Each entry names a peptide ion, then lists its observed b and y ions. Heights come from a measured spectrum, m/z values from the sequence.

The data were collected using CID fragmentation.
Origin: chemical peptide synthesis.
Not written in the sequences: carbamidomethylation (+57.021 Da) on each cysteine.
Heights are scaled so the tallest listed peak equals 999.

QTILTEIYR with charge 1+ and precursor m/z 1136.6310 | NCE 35
Mz:338.1823; relInt:50; ion:y2
Mz:343.1976; relInt:30; ion:b3
Mz:451.2664; relInt:999; ion:y3
Mz:456.2816; relInt:90; ion:b4
Mz:557.3293; relInt:40; ion:b5
Mz:580.3090; relInt:180; ion:y4
Mz:681.3566; relInt:170; ion:y5
Mz:686.3719; relInt:240; ion:b6
Mz:794.4407; relInt:200; ion:y6
Mz:799.4560; relInt:140; ion:b7
Mz:907.5247; relInt:320; ion:y7
Mz:962.5193; relInt:160; ion:b8
Mz:1008.5724; relInt:150; ion:y8

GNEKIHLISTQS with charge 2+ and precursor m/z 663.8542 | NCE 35
Mz:234.1084; relInt:143; ion:y2
Mz:335.1561; relInt:57; ion:y3
Mz:422.1881; relInt:171; ion:y4
Mz:513.8007; relInt:29; ion:y9^2
Mz:535.2722; relInt:114; ion:y5
Mz:542.2933; relInt:143; ion:b5
Mz:578.3220; relInt:57; ion:y10^2
Mz:611.3329; relInt:542; ion:b11^2
Mz:635.3435; relInt:29; ion:y11^2
Mz:648.3563; relInt:114; ion:y6
Mz:679.3522; relInt:171; ion:b6
Mz:785.4152; relInt:143; ion:y7
Mz:792.4363; relInt:257; ion:b7
Mz:898.4993; relInt:57; ion:y8
Mz:905.5203; relInt:999; ion:b8
Mz:992.5524; relInt:143; ion:b9
Mz:1026.5942; relInt:29; ion:y9
Mz:1093.6000; relInt:114; ion:b10

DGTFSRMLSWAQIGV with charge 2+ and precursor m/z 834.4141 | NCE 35
Mz:288.1918; relInt:70; ion:y3
Mz:398.1763; relInt:30; ion:b7^2
Mz:416.2504; relInt:70; ion:y4
Mz:487.2875; relInt:160; ion:y5
Mz:626.7926; relInt:30; ion:b11^2
Mz:664.3049; relInt:20; ion:b6
Mz:673.3668; relInt:130; ion:y6
Mz:690.8219; relInt:529; ion:b12^2
Mz:697.8661; relInt:50; ion:y12^2
Mz:747.3639; relInt:999; ion:b13^2
Mz:748.3900; relInt:90; ion:y13^2
Mz:760.3988; relInt:230; ion:y7
Mz:775.8746; relInt:390; ion:b14^2
Mz:776.9007; relInt:60; ion:y14^2
Mz:795.3454; relInt:70; ion:b7
Mz:873.4828; relInt:40; ion:y8
Mz:908.4294; relInt:420; ion:b8
Mz:995.4615; relInt:150; ion:b9
Mz:1004.5234; relInt:20; ion:y9
Mz:1160.6245; relInt:10; ion:y10
Mz:1181.5408; relInt:519; ion:b10
Mz:1247.6565; relInt:10; ion:y11
Mz:1252.5779; relInt:250; ion:b11
Mz:1380.6365; relInt:160; ion:b12

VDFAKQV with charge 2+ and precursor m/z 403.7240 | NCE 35
Mz:118.0863; relInt:20; ion:y1
Mz:215.1026; relInt:490; ion:b2
Mz:246.1448; relInt:20; ion:y2
Mz:296.6763; relInt:90; ion:y5^2
Mz:345.1845; relInt:80; ion:b6^2
Mz:354.1898; relInt:30; ion:y6^2
Mz:362.1711; relInt:110; ion:b3
Mz:374.2398; relInt:110; ion:y3
Mz:433.2082; relInt:50; ion:b4
Mz:445.2769; relInt:210; ion:y4
Mz:561.3031; relInt:50; ion:b5
Mz:592.3453; relInt:999; ion:y5
Mz:689.3617; relInt:200; ion:b6
Mz:707.3723; relInt:150; ion:y6

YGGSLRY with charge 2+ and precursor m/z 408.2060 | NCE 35
Mz:182.0812; relInt:320; ion:y1
Mz:221.0921; relInt:539; ion:b2
Mz:269.6528; relInt:10; ion:y4^2
Mz:278.1135; relInt:120; ion:b3
Mz:298.1635; relInt:20; ion:y5^2
Mz:317.6690; relInt:140; ion:b6^2
Mz:326.6743; relInt:120; ion:y6^2
Mz:338.1823; relInt:140; ion:y2
Mz:365.1456; relInt:90; ion:b4
Mz:451.2664; relInt:260; ion:y3
Mz:478.2296; relInt:30; ion:b5
Mz:538.2984; relInt:170; ion:y4
Mz:595.3198; relInt:999; ion:y5
Mz:634.3307; relInt:320; ion:b6
Mz:652.3413; relInt:809; ion:y6

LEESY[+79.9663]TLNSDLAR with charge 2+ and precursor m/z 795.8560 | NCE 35
Mz:243.1339; relInt:100; ion:b2
Mz:246.1561; relInt:60; ion:y2
Mz:359.2401; relInt:160; ion:y3
Mz:372.1765; relInt:150; ion:b3
Mz:459.2086; relInt:50; ion:b4
Mz:474.2671; relInt:220; ion:y4
Mz:561.2991; relInt:579; ion:y5
Mz:566.7554; relInt:10; ion:y9^2
Mz:610.2714; relInt:50; ion:y10^2
Mz:674.7927; relInt:290; ion:y11^2
Mz:675.3420; relInt:999; ion:y6
Mz:702.2382; relInt:160; ion:b5
Mz:739.3140; relInt:90; ion:y12^2
Mz:788.4261; relInt:330; ion:y7
Mz:803.2859; relInt:30; ion:b6
Mz:889.4738; relInt:849; ion:y8
Mz:916.3699; relInt:140; ion:b7
Mz:1030.4128; relInt:160; ion:b8
Mz:1117.4449; relInt:60; ion:b9
Mz:1132.5034; relInt:280; ion:y9
Mz:1219.5354; relInt:539; ion:y10
Mz:1232.4718; relInt:100; ion:b10
Mz:1345.5559; relInt:90; ion:b11
Mz:1348.5780; relInt:90; ion:y11
Mz:1416.5930; relInt:90; ion:b12

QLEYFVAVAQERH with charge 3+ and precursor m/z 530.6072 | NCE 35
Mz:156.0768; relInt:94; ion:y1
Mz:242.1499; relInt:38; ion:b2
Mz:285.1432; relInt:38; ion:y4^2
Mz:312.1779; relInt:132; ion:y2
Mz:320.6617; relInt:207; ion:y5^2
Mz:370.1959; relInt:207; ion:y6^2
Mz:371.1925; relInt:38; ion:b3
Mz:405.7145; relInt:698; ion:y7^2
Mz:441.2205; relInt:151; ion:y3
Mz:455.2487; relInt:528; ion:y8^2
Mz:569.2791; relInt:264; ion:y4
Mz:610.3146; relInt:999; ion:y10^2
Mz:640.3162; relInt:434; ion:y5
Mz:674.8359; relInt:659; ion:y11^2
Mz:681.3243; relInt:38; ion:b5
Mz:717.8724; relInt:94; ion:b12^2
Mz:731.3779; relInt:57; ion:y12^2
Mz:739.3846; relInt:151; ion:y6
Mz:810.4217; relInt:170; ion:y7